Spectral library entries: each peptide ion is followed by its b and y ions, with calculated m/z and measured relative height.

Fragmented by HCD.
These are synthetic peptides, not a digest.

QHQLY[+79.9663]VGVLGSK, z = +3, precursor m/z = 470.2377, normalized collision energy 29
147.113 12 y1
202.629 2 y4++
234.145 12 y2
266.125 9 b2
291.166 39 y3
330.208 2 y7++
375.652 23 b5++
394.183 18 b3
404.250 62 y4
503.319 16 y5
507.267 36 b4
508.265 10 y9++
560.340 100 y6
659.409 35 y7
750.297 15 b5
902.438 10 y8
906.387 5 b7
1005.455 2 b8

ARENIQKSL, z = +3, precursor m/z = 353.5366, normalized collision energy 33
132.102 5 y1
219.134 6 y2
228.146 13 b2
347.229 13 y3
357.188 17 b3
464.254 3 b8++
471.231 100 b4
475.287 6 y4
584.315 9 b5
712.374 3 b6

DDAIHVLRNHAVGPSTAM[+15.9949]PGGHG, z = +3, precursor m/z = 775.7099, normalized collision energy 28
213.098 18 y2
231.061 6 b2
302.098 27 b3
424.194 53 y5
464.203 8 y10++
492.714 4 y11++
552.241 18 b5
571.229 4 y6
586.302 51 b10++
621.821 100 b11++
651.310 12 b6
671.355 65 b12++
699.865 43 b13++
748.392 10 b14++
764.394 6 b7
781.368 10 y16++
837.910 20 y17++
877.950 12 b17++
887.444 14 y18++
927.399 18 y10
951.468 18 b18++
955.974 27 y19++
984.420 37 y11
1057.016 6 b21++
1083.489 16 y12
1171.597 4 b10

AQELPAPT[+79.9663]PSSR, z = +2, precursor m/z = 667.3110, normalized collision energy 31
175.119 7 y1
200.103 72 b2
329.146 100 b3
362.655 10 y6++
442.230 12 b4
446.236 54 y4
446.700 16 y8++
724.303 22 y6
892.392 91 y8
1134.519 6 y10

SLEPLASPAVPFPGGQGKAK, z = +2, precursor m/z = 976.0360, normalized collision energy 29
201.123 15 b2
218.150 1 y2
330.166 10 b3
403.266 5 y4
427.219 7 b4
540.303 7 b5
611.340 20 b6
627.354 6 y13++
645.368 1 y7
670.870 5 y14++
698.372 26 b7
706.388 3 y15++
742.421 34 y8
811.457 59 y17++
866.462 3 b9
867.465 5 b18++
875.978 5 y18++
889.489 3 y9
965.530 13 b10
986.542 100 y10
1085.610 10 y11
1156.647 4 y12
1253.700 75 y13
1340.732 35 y14
1411.769 11 y15
1524.853 1 y16
1621.906 5 y17

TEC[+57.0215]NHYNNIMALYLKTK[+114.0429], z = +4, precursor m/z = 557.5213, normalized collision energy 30
231.098 35 b2
261.156 21 y1
362.203 41 y2
383.727 13 y5++
440.269 4 y6++
460.172 5 b7++
490.298 65 y3
517.193 100 b8++
541.307 4 y8++
573.735 90 b9++
603.382 89 y4
639.255 28 b10++
642.230 5 b5
674.774 29 b11++
766.446 89 y5
805.293 4 b6
879.530 24 y6
950.567 26 y7
1033.379 55 b8
1081.607 9 y8
1146.463 19 b9
1348.541 7 b11

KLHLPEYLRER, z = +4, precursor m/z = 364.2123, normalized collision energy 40
175.119 100 y1
190.126 3 b3++
230.635 1 y3++
242.186 7 b2
287.177 4 y4++
304.162 14 y2
321.507 4 y7+++
368.709 47 y5++
379.245 30 b3
404.888 3 y9+++
433.230 38 y6++
460.263 3 y3
481.756 86 y7++
538.298 10 y8++
573.347 4 y4
736.410 6 y5
865.453 4 y6

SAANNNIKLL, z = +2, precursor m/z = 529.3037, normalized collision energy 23
132.102 46 y1
159.076 87 b2
230.114 34 b3
245.186 94 y2
344.156 14 b4
373.281 86 y3
407.214 32 b8++
414.751 9 y7++
450.269 79 y8++
458.199 10 b5
463.756 65 b9++
485.788 12 y9++
486.365 18 y4
572.242 13 b6
600.408 24 y5
685.326 83 b7
714.451 36 y6
813.421 81 b8
828.494 67 y7
899.531 100 y8
926.505 60 b9
970.568 2 y9

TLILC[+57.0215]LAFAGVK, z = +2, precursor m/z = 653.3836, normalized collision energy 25
147.113 5 y1
215.139 79 b2
246.181 1 y2
303.203 5 y3
328.223 47 b3
374.240 6 y4
433.234 7 y8++
441.307 10 b4
489.776 8 y9++
521.308 14 y5
546.318 28 y10++
592.345 21 y6
601.338 4 b5
602.860 2 y11++
705.429 25 y7
714.422 3 b6
785.459 2 b7
865.460 84 y8
978.544 100 y9
1091.628 64 y10

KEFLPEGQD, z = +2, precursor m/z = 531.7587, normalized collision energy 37
134.045 38 y1
258.145 47 b2
262.103 8 y2
308.179 4 b5++
319.125 8 y3
405.213 21 b3
518.297 100 b4
545.220 57 y5
615.350 6 b5
744.393 19 b6
801.414 7 b7

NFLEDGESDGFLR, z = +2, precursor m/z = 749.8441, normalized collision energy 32
175.119 13 y1
262.119 73 b2
288.203 6 y2
375.203 60 b3
435.271 2 y3
492.293 53 y4
504.245 4 b4
607.320 9 y5
619.272 2 b5
694.352 35 y6
823.394 11 y7
880.416 64 y8
995.443 76 y9
1124.485 100 y10
1237.570 66 y11

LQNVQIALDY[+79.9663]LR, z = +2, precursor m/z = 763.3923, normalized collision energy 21
175.119 6 y1
242.150 48 b2
288.203 6 y2
356.193 25 b3
455.261 57 b4
531.233 9 y3
536.265 1 y8++
583.320 26 b5
642.821 17 y10++
646.260 30 y4
696.404 45 b6
706.850 11 y11++
759.344 37 y5
767.441 16 b7
830.381 100 y6
880.525 11 b8
943.465 51 y7
995.552 7 b9
1071.523 40 y8
1170.592 19 y9
1238.582 4 b10
1284.635 57 y10
1351.666 3 b11